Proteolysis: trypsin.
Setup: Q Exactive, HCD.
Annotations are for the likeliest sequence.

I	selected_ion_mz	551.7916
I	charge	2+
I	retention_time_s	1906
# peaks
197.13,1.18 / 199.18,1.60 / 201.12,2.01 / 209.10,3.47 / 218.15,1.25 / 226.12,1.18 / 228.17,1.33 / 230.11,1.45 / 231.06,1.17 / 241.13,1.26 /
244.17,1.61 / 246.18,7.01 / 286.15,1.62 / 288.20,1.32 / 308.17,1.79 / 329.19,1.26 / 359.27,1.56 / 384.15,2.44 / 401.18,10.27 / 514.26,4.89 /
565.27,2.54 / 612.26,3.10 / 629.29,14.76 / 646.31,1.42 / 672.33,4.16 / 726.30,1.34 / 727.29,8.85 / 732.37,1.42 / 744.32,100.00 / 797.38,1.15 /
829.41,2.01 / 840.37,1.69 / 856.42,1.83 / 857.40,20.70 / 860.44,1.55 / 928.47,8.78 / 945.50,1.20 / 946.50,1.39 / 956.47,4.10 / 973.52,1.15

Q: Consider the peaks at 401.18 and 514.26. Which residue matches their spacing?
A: The match is leucine or isoleucine (L/I): gap 113.08, residue mass 113.08.

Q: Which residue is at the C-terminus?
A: The residue is lysine (K).

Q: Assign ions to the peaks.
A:
* 228.17 = y2-H2O+
* 231.06 = internal DD
* 246.18 = y2+
* 286.15 = b2+
* 359.27 = y3+
* 384.15 = b3-NH3+
* 401.18 = b3+
* 514.26 = b4+
* 612.26 = b5-NH3+
* 629.29 = b5+
* 726.30 = b6-H2O+
* 727.29 = b6-NH3+
* 744.32 = b6+
* 829.41 = a7+
* 840.37 = b7-NH3+
* 857.40 = b7+
* 928.47 = a8+
* 956.47 = b8+

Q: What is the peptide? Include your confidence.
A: REDIDDIVK (confidence 0.99)

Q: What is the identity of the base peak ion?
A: The peak at m/z 744.32 belongs to b6+, i.e. the first 6 residues (REDIDD), charge 1+.

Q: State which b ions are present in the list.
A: b2, b3, b4, b5, b6, b7 and b8.

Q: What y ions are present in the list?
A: y2 and y3.